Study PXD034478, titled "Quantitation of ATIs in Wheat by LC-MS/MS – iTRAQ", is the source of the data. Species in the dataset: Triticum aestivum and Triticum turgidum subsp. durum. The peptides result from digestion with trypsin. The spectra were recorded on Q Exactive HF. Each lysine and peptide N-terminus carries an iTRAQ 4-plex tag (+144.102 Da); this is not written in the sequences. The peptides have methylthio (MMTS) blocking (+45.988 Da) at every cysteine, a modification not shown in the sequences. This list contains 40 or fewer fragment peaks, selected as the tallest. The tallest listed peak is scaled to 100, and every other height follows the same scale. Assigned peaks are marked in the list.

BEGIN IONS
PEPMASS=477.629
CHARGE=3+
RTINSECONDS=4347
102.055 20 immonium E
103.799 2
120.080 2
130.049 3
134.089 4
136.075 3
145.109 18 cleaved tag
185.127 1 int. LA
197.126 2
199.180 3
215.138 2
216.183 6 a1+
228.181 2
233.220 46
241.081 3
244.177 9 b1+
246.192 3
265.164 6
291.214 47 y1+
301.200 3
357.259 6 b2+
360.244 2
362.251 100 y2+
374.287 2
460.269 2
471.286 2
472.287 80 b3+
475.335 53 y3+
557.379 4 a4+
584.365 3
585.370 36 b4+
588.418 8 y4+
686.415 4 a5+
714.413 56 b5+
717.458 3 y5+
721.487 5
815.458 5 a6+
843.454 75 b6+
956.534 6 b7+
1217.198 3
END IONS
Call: VLDLEELLAK
Confidence: almost certain
Modifications: only the fixed ones
Theoretical neutral mass: 1429.8636 Da
Bond coverage: 9 of 9
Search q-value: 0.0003
Measured neutral mass: 1429.865 Da
Order not fixed by the main ion series: none